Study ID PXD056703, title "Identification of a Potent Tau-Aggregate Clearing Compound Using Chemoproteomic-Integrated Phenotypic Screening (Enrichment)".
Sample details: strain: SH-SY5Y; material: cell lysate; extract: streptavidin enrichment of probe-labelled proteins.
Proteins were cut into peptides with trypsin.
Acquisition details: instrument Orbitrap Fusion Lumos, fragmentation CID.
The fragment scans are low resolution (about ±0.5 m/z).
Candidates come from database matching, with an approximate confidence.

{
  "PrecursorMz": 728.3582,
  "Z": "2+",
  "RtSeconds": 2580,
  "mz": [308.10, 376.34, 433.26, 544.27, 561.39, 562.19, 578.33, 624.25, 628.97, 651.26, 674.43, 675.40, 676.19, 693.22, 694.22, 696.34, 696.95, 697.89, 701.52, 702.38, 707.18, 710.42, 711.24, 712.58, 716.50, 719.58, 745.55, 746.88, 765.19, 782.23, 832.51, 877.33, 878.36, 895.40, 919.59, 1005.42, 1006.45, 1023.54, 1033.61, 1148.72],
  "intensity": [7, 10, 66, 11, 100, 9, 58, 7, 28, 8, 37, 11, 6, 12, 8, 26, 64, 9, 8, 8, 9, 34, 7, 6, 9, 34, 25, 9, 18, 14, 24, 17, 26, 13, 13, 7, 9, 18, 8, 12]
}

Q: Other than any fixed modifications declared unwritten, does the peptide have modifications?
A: Yes, the peptide bears carbamidomethylation on C2 and a TMT 6/10/11-plex tag on K11.

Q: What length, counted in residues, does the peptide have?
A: Its length is 11 residues.

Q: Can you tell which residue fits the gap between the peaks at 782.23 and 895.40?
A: Observed difference: 113.17. Matching residue: leucine or isoleucine (L/I). Residue mass: 113.08.

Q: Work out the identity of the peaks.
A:
376.34  y1
433.26  y2
561.39  y3
674.43  y4
745.55  y5
832.51  y6
919.59  y7
1033.61  y8
1148.72  y9
308.10  b2
624.25  b5
711.24  b6
782.23  b7
895.40  b8
1023.54  b9
544.27  y3-NH3
693.22  b6-H2O
765.19  b7-NH3
877.33  b8-H2O
878.36  b8-NH3
1005.42  b9-H2O
1006.45  b9-NH3
719.58  p-H2O++
562.19  y3 13C
675.40  y4 13C

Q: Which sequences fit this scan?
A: FC(+57.02)DNSSAIQGK(+229.16) [near certain]